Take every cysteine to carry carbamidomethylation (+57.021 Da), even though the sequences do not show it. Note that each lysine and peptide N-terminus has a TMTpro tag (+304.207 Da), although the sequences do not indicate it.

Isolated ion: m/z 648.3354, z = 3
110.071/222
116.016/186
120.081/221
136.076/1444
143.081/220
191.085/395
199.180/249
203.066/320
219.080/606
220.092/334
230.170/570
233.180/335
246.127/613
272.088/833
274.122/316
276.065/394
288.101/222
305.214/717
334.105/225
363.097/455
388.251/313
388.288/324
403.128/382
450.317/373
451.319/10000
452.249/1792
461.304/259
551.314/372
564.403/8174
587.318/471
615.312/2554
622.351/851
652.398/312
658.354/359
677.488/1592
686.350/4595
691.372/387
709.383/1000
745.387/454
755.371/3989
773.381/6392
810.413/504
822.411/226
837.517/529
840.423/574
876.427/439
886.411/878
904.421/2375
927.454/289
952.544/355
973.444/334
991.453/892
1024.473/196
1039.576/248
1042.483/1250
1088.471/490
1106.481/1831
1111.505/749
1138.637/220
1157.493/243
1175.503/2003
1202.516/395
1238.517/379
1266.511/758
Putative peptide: M[Oxidation]YASMSDCLIK
Assignment confidence: firm, 99%
Molecular formula: C71[13C]14H141N15[15N]4O25S3 | Theoretical neutral mass: 1941.9859 Da | Matched intensity: 86% | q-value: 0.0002 | Neutral mass: 1941.984 Da | Order not fixed by the main ion series: none
Peak assignments:
y1: 451.319
y2: 564.403
b4: 773.381
b3: 686.350
b4-H2O: 755.371
b2: 615.312
b5: 904.421
b7: 1106.481
b1: 452.249
y3: 677.488
imm. Y: 136.076
b7-CH4SO: 1042.483
b4-CH4SO: 709.383
b6: 991.453
b5-H2O: 886.411
b3-CH4SO: 622.351
b8: 1266.511
cleaved tag: 305.214
int. CL-CO: 246.127
int. SM: 219.080
b5-CH4SO: 840.423
y4: 837.517
b7-H2O: 1088.471
a2: 587.318
int. SDC: 363.097
a4: 745.387
a5: 876.427
b8-CH4SO: 1202.516
int. SM-CO: 191.085
int. DC: 276.065
a8: 1238.517
b2-CH4SO: 551.314
a3: 658.354
y5: 952.544
b6-H2O: 973.444
int. SD: 203.066
int. CL: 274.122
b6-CH4SO: 927.454
y6: 1039.576
int. MSD: 334.105

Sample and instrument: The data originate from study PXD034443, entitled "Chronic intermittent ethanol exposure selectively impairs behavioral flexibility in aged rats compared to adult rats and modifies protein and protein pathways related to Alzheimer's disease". The biological source of the sample is Rattus norvegicus. Sample details: material: hippocampus; time: aged (70 weeks old at start); tmt mix: ethanol gavage and water gavage rats; fraction: 17. Proteolysis was carried out with trypsin. Recorded on Q Exactive HF.